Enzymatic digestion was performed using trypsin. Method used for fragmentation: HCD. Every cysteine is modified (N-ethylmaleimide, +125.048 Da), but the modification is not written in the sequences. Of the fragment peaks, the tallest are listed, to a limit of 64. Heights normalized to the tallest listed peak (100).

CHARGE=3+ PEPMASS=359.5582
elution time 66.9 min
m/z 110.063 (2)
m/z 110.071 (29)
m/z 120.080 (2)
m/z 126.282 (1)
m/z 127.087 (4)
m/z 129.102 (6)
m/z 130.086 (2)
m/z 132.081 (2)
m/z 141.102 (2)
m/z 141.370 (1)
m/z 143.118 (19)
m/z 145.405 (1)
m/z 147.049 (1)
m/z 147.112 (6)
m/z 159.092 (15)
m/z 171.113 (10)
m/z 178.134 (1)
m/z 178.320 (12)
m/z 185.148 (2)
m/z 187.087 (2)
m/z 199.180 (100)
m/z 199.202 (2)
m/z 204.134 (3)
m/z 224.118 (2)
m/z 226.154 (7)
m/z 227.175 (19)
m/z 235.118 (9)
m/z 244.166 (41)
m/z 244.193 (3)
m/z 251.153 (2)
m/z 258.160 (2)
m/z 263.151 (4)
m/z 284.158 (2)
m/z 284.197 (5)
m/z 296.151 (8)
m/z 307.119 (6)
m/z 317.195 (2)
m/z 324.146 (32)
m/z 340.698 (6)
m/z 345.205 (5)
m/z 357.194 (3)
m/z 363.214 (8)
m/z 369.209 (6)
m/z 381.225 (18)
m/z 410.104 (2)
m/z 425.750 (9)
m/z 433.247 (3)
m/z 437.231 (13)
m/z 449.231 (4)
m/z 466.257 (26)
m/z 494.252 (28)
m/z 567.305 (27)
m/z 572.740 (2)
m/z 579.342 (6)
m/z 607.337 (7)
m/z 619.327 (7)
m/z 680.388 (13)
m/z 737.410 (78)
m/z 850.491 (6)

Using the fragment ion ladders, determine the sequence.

The neutral mass calculated from the precursor m/z 359.5582 and charge 3+ is 1075.653 Da.

Take water plus a proton (19.018) as the start and read the y series from the C-terminus:
y1 147.112: +128.094 = K
y2 244.166: +97.054 = P
y3 381.225: +137.059 = H
y4 567.305: +186.080 = W
y5 680.388: +113.083 = L/I
y6 737.410: +57.022 = G
y7 850.491: +113.081 = L/I
Step from the last y ion to MH+: 226.17 = a mass that would fit L/I + L/I

These steps get as far as <226.17>LGLWHPK, leaving the gaps open. L stands for leucine or isoleucine, which have the same mass.

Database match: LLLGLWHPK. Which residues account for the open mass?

226.17 Da is LL, whose residues add up to 226.168.
Peptide mass: 1075.654 Da (calculated).

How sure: 0.99
Annotated peaks: 110.071 is Imm-H; 129.102 is y1-H2O; 130.086 is y1-NH3; 143.118 is internal-LG-CO; 147.112 is y1; 159.092 is Imm-W; 171.113 is internal-LG; 199.180 is a2; 226.154 is y2-H2O; 227.175 is b2; 235.118 is internal-HP; 244.166 is y2; 284.158 is y4^2+; 284.197 is internal-LLG; 296.151 is internal-WH-CO; 324.146 is internal-WH; 340.698 is y5^2+; 357.194 is internal-GLW; 363.214 is y3-H2O; 369.209 is y6^2+; 381.225 is y3; 425.750 is y7^2+; 437.231 is internal-LWH; 494.252 is internal-GLWH; 567.305 is y4; 680.388 is y5; 737.410 is y6; 850.491 is y7